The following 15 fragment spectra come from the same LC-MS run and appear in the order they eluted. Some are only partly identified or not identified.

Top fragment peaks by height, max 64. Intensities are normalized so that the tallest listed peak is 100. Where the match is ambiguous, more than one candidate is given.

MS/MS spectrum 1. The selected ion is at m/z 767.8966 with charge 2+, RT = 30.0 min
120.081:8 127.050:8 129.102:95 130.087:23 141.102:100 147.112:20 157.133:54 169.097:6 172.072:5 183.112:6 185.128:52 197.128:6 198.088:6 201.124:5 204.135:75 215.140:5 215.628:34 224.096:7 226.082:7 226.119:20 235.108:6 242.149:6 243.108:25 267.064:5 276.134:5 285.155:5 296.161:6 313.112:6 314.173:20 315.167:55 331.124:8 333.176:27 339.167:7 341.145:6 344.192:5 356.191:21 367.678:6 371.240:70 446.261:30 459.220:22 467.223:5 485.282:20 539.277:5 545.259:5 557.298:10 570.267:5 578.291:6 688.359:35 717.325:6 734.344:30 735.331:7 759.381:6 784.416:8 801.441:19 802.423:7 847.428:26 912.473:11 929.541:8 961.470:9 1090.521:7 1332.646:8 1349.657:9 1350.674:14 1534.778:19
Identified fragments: 147.112 -> y1 +K | 204.135 -> y2 +G | 333.176 -> y3 +E | 446.261 -> y4 +L | 688.359 -> y6 +NQ | 801.441 -> y7 +L | 1349.657 -> y12 | 344.192 -> b3 +[Carbamidomethyl]-KGT | 459.220 -> b4 +D | 734.344 -> b6 +FQ | 367.678 -> b6 2+ | 847.428 -> b7 +L | 961.470 -> b8 +N | 129.102 -> y1-H2O | 130.087 -> y1-NH3 | 315.167 -> y3-H2O | 557.298 -> y5-NH3 | 784.416 -> y7-NH3 | 912.473 -> y8-NH3 | 1332.646 -> y12-NH3 | 226.119 -> b2-NH3 | 717.325 -> b6-NH3 | 759.381 -> p-NH3 2+ | 1534.778 -> p | 242.149 -> int(QL) | 243.108 -> int(NQ) | 276.134 -> int(FQ) | 356.191 -> int(QLN) | 120.081 -> immonium F
Peptide candidates:
1. [Carbamidomethyl]-KGTDFQLNQLEGK (prob. 70%)

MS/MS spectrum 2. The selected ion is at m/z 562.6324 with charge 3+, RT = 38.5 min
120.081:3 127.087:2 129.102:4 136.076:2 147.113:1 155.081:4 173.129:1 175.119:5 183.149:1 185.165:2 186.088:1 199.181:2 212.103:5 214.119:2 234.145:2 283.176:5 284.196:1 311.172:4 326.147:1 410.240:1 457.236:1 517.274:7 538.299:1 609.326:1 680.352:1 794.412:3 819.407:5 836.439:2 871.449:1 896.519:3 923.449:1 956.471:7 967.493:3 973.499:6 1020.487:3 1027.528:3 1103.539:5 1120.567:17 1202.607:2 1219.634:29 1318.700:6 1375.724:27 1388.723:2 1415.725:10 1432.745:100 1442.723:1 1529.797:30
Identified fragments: 175.119 -> y1 +R | 517.274 -> y5 | 836.439 -> y7 +YR | 973.499 -> y8 +H | 1120.567 -> y9 +F | 1219.634 -> y10 +V | 1318.700 -> y11 +V | 1375.724 -> y12 +G | 1432.745 -> y13 +G | 1529.797 -> y14 +P | 311.172 -> b3 +[Carbamyl]-LPG | 819.407 -> y7-NH3 | 956.471 -> y8-NH3 | 1103.539 -> y9-NH3 | 1202.607 -> y10-NH3 | 1415.725 -> y13-NH3 | 129.102 -> a1 | 283.176 -> a3 | 127.087 -> int(PG-CO) | 155.081 -> int(PG) | 212.103 -> int(PGG) | 214.119 -> int(GGV) | 410.240 -> int(PGGVV) | 120.081 -> immonium F | 136.076 -> immonium Y
Peptide candidates:
1. [Carbamyl]-LPGGVVFHYRPGSTR (prob. 80%)

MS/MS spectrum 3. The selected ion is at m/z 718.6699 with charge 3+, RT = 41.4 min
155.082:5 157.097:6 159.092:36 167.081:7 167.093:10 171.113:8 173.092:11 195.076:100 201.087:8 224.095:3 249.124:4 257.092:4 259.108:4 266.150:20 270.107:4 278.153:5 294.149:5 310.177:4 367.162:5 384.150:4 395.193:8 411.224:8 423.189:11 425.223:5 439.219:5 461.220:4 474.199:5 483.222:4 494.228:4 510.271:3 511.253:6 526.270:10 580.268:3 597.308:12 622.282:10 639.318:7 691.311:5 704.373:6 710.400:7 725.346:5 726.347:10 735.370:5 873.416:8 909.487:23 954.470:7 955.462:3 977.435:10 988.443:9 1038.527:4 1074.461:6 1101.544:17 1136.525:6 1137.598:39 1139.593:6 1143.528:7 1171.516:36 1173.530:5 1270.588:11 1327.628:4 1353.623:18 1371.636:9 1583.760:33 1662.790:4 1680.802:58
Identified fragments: 310.177 -> y2 +YK | 411.224 -> y3 +T | 704.373 -> y5 +H[Carbamidomethyl]V | 954.470 -> y7 +SY | 1101.544 -> y8 +F | 1583.760 -> y13 | 1680.802 -> y14 +P | 201.087 -> b2 +AE | 474.199 -> b4 +WS | 1662.790 -> y14-H2O | 173.092 -> a2 | 270.107 -> int(PGD) | 367.162 -> int(PPGD) | 384.150 -> int(PGDN) | 483.222 -> int(PGDNV) | 159.092 -> immonium W
Peptide candidates:
1. AEWSPPGDNVFSYH[Carbamidomethyl]VTYK (prob. 40%)

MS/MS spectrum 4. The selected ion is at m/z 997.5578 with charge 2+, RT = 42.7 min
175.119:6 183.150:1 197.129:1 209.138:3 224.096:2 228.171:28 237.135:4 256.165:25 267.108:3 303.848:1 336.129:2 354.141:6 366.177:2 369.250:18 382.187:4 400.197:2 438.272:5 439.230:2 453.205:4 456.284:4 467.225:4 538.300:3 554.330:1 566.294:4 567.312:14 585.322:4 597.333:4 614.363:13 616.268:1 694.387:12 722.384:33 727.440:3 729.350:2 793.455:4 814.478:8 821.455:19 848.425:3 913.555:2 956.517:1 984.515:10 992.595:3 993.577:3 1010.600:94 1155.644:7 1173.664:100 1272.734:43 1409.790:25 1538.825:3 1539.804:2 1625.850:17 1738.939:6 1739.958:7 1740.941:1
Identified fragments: 175.119 -> y1 +R | 614.363 -> y6 | 727.440 -> y7 +L | 814.478 -> y8 +S | 913.555 -> y9 +V | 1010.600 -> y10 +P | 1173.664 -> y11 +Y | 1272.734 -> y12 +V | 1409.790 -> y13 +H | 1538.825 -> y14 +E | 1738.939 -> y16 +LS | 256.165 -> b2 +[Carbamidomethyl]-VV | 369.250 -> b3 +L | 456.284 -> b4 +S | 585.322 -> b5 +E | 722.384 -> b6 +H | 821.455 -> b7 +V | 984.515 -> b8 +Y | 597.333 -> y6-NH3 | 992.595 -> y10-H2O | 993.577 -> y10-NH3 | 1155.644 -> y11-H2O | 438.272 -> b4-H2O | 567.312 -> b5-H2O | 228.171 -> a2 | 694.387 -> a6 | 793.455 -> a7 | 956.517 -> a8 | 197.129 -> int(PV) | 209.138 -> int(HV-CO) | 237.135 -> int(HV) | 267.108 -> int(EH) | 336.129 -> int(SEH-H2O) | 354.141 -> int(SEH) | 366.177 -> int(EHV) | 400.197 -> int(HVY) | 467.225 -> int(LSEH)
Peptide candidates:
1. [Carbamidomethyl]-VVLSEHVYPVSLPAASLR (prob. 70%)

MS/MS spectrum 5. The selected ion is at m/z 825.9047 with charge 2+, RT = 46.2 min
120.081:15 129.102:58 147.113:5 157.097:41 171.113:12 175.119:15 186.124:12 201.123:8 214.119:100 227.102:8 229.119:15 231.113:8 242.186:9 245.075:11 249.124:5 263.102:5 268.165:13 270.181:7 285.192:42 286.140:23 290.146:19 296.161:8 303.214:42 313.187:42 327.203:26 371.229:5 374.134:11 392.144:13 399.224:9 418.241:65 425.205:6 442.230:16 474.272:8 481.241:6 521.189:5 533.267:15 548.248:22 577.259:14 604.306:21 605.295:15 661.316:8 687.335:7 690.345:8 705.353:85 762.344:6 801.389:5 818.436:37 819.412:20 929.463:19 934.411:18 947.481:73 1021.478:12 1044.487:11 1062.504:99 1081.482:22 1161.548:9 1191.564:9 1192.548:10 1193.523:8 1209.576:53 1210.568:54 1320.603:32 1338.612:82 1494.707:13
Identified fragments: 147.113 -> y1 +K | 303.214 -> y2 +R | 418.241 -> y3 +D | 533.267 -> y4 +D | 604.306 -> y5 +A | 705.353 -> y6 +T | 818.436 -> y7 +I | 947.481 -> y8 +E | 1062.504 -> y9 +D | 1209.576 -> y10 +F | 605.295 -> y10 2+ | 1338.612 -> y11 +E | 1494.707 -> y13 +GV | 157.097 -> b1 +[Carbamyl]-L | 214.119 -> b2 +G | 313.187 -> b3 +V | 442.230 -> b4 +E | 929.463 -> y8-H2O | 1044.487 -> y9-H2O | 1191.564 -> y10-H2O | 1192.548 -> y10-NH3 | 1320.603 -> y11-H2O | 129.102 -> a1 | 186.124 -> a2 | 285.192 -> a3 | 201.123 -> int(VE-CO) | 229.119 -> int(VE) | 245.075 -> int(DE) | 263.102 -> int(FD) | 286.140 -> int(GVE) | 374.134 -> int(EFD-H2O) | 392.144 -> int(EFD) | 521.189 -> int(EFDE) | 120.081 -> immonium F
Peptide candidates:
1. [Carbamyl]-LGVEFDEITADDRK (prob. 90%)
Elemental formula: C70H111N19O27
Theoretical neutral mass: 1649.7897 Da
Error: +3.1 ppm

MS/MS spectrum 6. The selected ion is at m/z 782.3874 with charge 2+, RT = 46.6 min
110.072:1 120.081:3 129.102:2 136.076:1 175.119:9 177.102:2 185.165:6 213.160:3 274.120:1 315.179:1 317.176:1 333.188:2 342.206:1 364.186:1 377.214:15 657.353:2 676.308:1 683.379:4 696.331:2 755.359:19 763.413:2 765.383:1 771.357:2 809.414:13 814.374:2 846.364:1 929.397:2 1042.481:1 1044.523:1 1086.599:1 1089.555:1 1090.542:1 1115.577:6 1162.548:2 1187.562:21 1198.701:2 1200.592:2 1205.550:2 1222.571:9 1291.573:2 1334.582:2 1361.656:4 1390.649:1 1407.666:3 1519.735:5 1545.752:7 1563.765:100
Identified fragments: 175.119 -> y1 +R | 377.214 -> y3 +TT | 696.331 -> y6 +GFD | 809.414 -> y7 +I | 1222.571 -> y10 +YLD[Cation:Na] | 676.308 -> y11 2+ +E | 213.160 -> b2 +IV | 342.206 -> b3 +E | 755.359 -> b6 +YLD[Cation:Na] | 1187.562 -> b10 | 929.397 -> y8-NH3 | 1042.481 -> y9-NH3 | 1205.550 -> y10-NH3 | 1334.582 -> y11-NH3 | 185.165 -> a2 | 1563.765 -> p | 364.186 -> int(LD[Cation:Na]I) | 120.081 -> immonium F | 136.076 -> immonium Y
Peptide candidates:
1. IVEYLDIGFDTTR plus a sodium ion in place of a proton (+21.982 Da), site not determined (prob. 90%)

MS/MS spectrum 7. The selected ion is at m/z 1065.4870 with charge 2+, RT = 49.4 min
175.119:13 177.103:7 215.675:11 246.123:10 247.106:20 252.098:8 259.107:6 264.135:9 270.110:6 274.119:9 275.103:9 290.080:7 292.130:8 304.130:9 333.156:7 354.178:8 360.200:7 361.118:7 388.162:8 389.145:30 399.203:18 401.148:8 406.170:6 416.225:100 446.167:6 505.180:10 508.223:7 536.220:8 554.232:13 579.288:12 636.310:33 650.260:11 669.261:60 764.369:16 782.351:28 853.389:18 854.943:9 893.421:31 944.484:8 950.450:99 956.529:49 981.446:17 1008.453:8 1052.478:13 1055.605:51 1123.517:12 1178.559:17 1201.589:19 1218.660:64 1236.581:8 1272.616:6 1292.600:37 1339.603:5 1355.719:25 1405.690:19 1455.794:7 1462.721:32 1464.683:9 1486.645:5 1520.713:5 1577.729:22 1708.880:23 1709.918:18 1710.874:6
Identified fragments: no assignments
Peptide candidates: no reliable match

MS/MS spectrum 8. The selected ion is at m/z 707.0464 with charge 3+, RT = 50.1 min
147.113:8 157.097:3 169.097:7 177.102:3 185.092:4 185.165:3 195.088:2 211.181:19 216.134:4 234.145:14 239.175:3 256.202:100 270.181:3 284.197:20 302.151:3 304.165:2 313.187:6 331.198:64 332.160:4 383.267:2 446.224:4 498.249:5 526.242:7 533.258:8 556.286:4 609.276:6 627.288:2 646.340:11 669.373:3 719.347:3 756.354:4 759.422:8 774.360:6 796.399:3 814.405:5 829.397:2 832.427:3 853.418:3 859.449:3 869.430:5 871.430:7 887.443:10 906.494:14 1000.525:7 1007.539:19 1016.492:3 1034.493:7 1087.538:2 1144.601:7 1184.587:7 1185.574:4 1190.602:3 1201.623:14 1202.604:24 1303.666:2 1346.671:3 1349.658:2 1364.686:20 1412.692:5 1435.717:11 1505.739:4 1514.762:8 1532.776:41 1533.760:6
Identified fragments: 147.113 -> y1 +K | 234.145 -> y2 +S | 331.198 -> y3 +P | 446.224 -> y4 +D | 533.258 -> y5 +S | 646.340 -> y6 +L | 759.422 -> y7 +I | 906.494 -> y8 +F | 1007.539 -> y9 +T | 1144.601 -> y10 +H | 1201.623 -> y11 +G | 1364.686 -> y12 +Y | 1435.717 -> y13 +A | 1532.776 -> y14 +P | 284.197 -> b2 +[Carbamidomethyl]-LI | 383.267 -> b3 +V | 216.134 -> y2-H2O | 313.187 -> y3-H2O | 157.097 -> y3-H2O 2+ | 1184.587 -> y11-NH3 | 1346.671 -> y12-H2O | 1514.762 -> y14-H2O | 256.202 -> a2 | 169.097 -> int(PA) | 185.092 -> int(PS) | 195.088 -> int(GH) | 270.181 -> int(IVG) | 302.151 -> int(GFP) | 304.165 -> int(VGF) | 332.160 -> int(PAY) | 526.242 -> int(PAYGH) | 627.288 -> int(PAYGHT)
Peptide candidates:
1. [Carbamidomethyl]-LIVGFPAYGHTFILSDPSK (prob. 75%)

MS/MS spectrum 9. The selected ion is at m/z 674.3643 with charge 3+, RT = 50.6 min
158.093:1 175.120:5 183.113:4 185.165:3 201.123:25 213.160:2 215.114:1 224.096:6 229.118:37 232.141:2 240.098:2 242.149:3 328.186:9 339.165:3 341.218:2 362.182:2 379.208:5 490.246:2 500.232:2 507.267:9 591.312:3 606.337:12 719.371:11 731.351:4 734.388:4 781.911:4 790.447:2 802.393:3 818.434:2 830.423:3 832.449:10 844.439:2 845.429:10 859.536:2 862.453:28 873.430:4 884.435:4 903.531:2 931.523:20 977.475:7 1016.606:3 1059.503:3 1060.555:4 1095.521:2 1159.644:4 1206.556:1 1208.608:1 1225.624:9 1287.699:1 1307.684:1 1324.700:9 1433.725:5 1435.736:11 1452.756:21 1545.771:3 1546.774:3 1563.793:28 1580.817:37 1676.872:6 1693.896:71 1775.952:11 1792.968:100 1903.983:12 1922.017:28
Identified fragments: 175.120 -> y1 +R | 232.141 -> y2 +G | 379.208 -> y3 +F | 507.267 -> y4 +Q | 606.337 -> y5 +V | 734.388 -> y6 +Q | 862.453 -> y7 +Q | 500.232 -> y8 2+ +D[Cation:Na] | 1225.624 -> y10 +LL | 1324.700 -> y11 +V | 1452.756 -> y12 +Q | 1580.817 -> y13 +Q | 1693.896 -> y14 +L | 1792.968 -> y15 +V | 1922.017 -> y16 +E | 229.118 -> b2 +VE | 328.186 -> b3 +V | 1159.644 -> b10 | 1287.699 -> b11 +Q | 158.093 -> y1-NH3 | 215.114 -> y2-NH3 | 362.182 -> y3-NH3 | 490.246 -> y4-NH3 | 845.429 -> y7-NH3 | 1095.521 -> y9-NH3 | 1208.608 -> y10-NH3 | 1307.684 -> y11-NH3 | 1435.736 -> y12-NH3 | 1563.793 -> y13-NH3 | 781.911 -> y13-H2O 2+ | 1676.872 -> y14-NH3 | 1775.952 -> y15-NH3 | 1903.983 -> y16-H2O | 201.123 -> a2 | 185.165 -> int(VL-CO) | 213.160 -> int(VL) | 242.149 -> int(LQ) | 341.218 -> int(VLQ)
Peptide candidates:
1. VEVLQQVLLDQQVQFGR with a sodium ion in place of a proton (+21.982 Da); the site is not settled (prob. 90%)

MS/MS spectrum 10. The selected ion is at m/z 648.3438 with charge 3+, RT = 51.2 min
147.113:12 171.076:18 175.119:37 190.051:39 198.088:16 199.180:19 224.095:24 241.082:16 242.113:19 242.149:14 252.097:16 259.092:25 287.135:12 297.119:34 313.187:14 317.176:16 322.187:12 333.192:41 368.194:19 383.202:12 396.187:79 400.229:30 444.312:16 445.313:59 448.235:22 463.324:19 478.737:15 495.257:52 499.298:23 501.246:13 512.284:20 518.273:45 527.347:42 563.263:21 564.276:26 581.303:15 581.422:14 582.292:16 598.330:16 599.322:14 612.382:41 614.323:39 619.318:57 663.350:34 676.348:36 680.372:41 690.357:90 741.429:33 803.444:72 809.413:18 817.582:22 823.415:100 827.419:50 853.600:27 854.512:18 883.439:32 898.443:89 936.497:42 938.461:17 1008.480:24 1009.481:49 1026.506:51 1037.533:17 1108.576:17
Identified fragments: 147.113 -> y1 +K | 333.192 -> y2 +W | 518.273 -> y4 +GQ | 619.318 -> y5 +T | 690.357 -> y6 +A | 803.444 -> y7 +L | 512.284 -> b4 | 599.322 -> b5 +S | 827.419 -> b7 +VE | 501.246 -> y4-NH3 | 614.323 -> y11-H2O 2+ | 297.119 -> b2-NH3 | 396.187 -> b3-NH3 | 495.257 -> b4-NH3 | 581.303 -> b5-H2O | 582.292 -> b5-NH3 | 680.372 -> b6-H2O | 809.413 -> b7-H2O | 938.461 -> b8-H2O | 287.135 -> int(TGQ)
Peptide candidates:
1. [Carbamidomethyl]-QQVVSVEEALLATGQWK (prob. 25%)

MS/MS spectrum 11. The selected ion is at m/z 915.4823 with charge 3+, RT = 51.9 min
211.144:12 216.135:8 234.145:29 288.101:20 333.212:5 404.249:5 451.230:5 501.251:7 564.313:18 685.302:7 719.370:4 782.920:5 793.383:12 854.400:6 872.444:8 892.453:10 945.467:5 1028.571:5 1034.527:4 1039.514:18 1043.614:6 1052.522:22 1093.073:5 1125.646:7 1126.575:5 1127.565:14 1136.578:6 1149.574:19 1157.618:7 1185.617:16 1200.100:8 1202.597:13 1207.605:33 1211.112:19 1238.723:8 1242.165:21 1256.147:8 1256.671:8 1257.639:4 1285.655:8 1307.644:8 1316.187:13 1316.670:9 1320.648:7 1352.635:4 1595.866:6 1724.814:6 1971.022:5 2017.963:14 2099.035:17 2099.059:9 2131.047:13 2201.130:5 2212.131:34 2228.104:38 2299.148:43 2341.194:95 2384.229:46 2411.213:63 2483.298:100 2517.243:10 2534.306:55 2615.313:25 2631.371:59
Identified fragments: 234.145 -> y2 +SK | 333.212 -> y3 +V | 404.249 -> y4 +A | 1052.522 -> y10 | 1149.574 -> y11 +P | 1320.648 -> y13 +NG | 1211.112 -> y22 2+ | 2534.306 -> y23 +I | 2631.371 -> y24 +P | 1316.187 -> y24 2+ | 211.144 -> b2 +IP | 1238.723 -> b11 | 1595.866 -> b14 +WNG | 2212.131 -> b20 | 2341.194 -> b21 +E | 1256.147 -> b23 2+ +AV | 216.135 -> y2-H2O | 1202.597 -> y22-NH3 2+
Peptide candidates:
1. IPIGTLRPYLNWNGPPASLEEAVSK with a sodium ion in place of a proton (+21.982 Da) (unlocalised) (prob. 40%)

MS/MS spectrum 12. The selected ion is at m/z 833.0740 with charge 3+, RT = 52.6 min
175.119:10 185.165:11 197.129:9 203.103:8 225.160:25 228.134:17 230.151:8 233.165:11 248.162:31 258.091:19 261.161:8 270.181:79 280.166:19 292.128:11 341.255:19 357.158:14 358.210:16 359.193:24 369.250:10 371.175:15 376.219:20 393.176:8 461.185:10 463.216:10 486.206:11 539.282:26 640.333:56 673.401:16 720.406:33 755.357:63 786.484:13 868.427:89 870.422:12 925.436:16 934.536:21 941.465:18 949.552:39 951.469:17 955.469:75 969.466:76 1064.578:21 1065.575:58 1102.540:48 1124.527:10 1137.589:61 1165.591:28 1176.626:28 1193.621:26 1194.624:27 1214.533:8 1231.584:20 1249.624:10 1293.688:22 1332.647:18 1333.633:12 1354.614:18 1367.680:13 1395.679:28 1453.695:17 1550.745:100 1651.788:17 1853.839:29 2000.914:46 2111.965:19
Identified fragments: no assignments
Peptide candidates: unknown

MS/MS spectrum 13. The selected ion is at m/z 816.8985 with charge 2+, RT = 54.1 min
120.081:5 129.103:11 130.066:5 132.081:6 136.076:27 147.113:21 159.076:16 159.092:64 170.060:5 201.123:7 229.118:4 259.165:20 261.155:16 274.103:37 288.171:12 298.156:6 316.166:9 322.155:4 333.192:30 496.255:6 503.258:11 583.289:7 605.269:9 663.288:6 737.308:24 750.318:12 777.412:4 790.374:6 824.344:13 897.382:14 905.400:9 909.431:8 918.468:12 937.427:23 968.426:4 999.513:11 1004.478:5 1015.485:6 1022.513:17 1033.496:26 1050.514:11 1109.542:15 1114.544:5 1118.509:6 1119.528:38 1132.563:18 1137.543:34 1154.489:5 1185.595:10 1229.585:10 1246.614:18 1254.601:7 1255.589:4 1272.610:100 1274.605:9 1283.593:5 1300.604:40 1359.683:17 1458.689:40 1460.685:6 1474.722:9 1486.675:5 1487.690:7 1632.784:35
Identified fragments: 147.113 -> y1 +K | 333.192 -> y2 +W | 496.255 -> y3 +Y | 583.289 -> y4 +S | 1033.496 -> y8 | 1132.563 -> y9 +V | 1246.614 -> y10 +N | 1359.683 -> y11 +L | 1474.722 -> y12 +D | 159.076 -> b2 +SA | 274.103 -> b3 +D | 737.308 -> b7 | 824.344 -> b8 +S | 937.427 -> b9 +I | 1050.514 -> b10 +I | 1137.543 -> b11 +S | 1300.604 -> b12 +Y | 1486.675 -> b13 +W | 129.103 -> y1-H2O | 316.166 -> y2-NH3 | 1015.485 -> y8-H2O | 1114.544 -> y9-H2O | 1229.585 -> y10-NH3 | 1119.528 -> b11-H2O | 1283.593 -> b12-NH3 | 909.431 -> a9 | 1022.513 -> a10 | 1109.542 -> a11 | 1272.610 -> a12 | 1458.689 -> a13 | 1632.784 -> p | 201.123 -> int(SI) | 229.118 -> int(DL) | 136.076 -> immonium Y | 159.092 -> immonium W | 1487.690 -> b13 isotope
Peptide candidates:
1. SADLNVDSIISYWK, carrying a sodium ion in place of a proton (+21.982 Da) at an undetermined site (prob. 90%)

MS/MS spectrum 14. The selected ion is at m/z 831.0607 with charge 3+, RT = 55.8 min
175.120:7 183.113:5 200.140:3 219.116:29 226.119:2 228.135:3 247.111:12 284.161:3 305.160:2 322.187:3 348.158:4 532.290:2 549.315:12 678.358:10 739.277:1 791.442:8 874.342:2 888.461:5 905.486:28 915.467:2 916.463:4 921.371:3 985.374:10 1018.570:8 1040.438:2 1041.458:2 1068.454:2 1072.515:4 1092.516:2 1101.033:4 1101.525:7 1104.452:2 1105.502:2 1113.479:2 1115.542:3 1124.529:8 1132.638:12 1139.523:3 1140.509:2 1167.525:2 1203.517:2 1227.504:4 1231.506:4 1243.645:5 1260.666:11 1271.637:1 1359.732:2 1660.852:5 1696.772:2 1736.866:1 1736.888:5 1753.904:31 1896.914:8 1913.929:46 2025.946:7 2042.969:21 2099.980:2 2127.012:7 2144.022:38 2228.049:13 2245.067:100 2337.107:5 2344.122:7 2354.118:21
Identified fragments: no assignments
Peptide candidates: unknown

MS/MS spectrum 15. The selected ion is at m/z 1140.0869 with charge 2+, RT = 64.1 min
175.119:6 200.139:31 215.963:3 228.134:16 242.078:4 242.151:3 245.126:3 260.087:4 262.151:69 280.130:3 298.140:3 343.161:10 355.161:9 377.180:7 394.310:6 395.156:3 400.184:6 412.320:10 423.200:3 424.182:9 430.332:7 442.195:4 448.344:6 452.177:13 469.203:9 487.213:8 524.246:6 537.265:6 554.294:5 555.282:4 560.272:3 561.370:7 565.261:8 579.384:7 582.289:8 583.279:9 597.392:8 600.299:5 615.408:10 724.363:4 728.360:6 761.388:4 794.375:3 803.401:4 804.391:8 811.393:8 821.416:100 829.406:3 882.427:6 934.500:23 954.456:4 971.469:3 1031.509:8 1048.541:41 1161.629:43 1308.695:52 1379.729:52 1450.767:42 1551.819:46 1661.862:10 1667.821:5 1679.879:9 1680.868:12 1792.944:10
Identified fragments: 175.119 -> y1 +R | 262.151 -> y2 +S | 377.180 -> y3 +D | 524.246 -> y4 +F | 724.363 -> y6 +SL | 821.416 -> y7 +P | 934.500 -> y8 +L | 1048.541 -> y9 +N | 1161.629 -> y10 +L | 1308.695 -> y11 +F | 1379.729 -> y12 +A | 1450.767 -> y13 +A | 1551.819 -> y14 +T | 1679.879 -> y15 +Q | 1792.944 -> y16 +L | 228.134 -> b2 +[Carbamidomethyl]-GL | 343.161 -> b3 +D | 400.184 -> b4 +G | 487.213 -> b5 +S | 600.299 -> b6 +L | 728.360 -> b7 +Q | 829.406 -> b8 +T | 971.469 -> b10 +AA | 245.126 -> y2-NH3 | 803.401 -> y7-H2O | 804.391 -> y7-NH3 | 1031.509 -> y9-NH3 | 1661.862 -> y15-H2O | 469.203 -> b5-H2O | 582.289 -> b6-H2O | 811.393 -> b8-H2O | 882.427 -> b9-H2O | 954.456 -> b10-NH3 | 200.139 -> a2 | 242.078 -> int(DGS-H2O) | 242.151 -> int(LQ) | 260.087 -> int(DGS) | 560.272 -> int(PSLFD)
Peptide candidates:
1. [Carbamidomethyl]-GLDGSLQTAAFLNLPSLFDSR (prob. 55%)

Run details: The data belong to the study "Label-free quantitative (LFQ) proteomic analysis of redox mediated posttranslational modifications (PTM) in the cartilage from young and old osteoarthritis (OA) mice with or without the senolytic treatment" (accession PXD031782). The sample comes from Mus musculus. For digestion, trypsin was used. Tandem mass spectra were obtained on Q Exactive HF.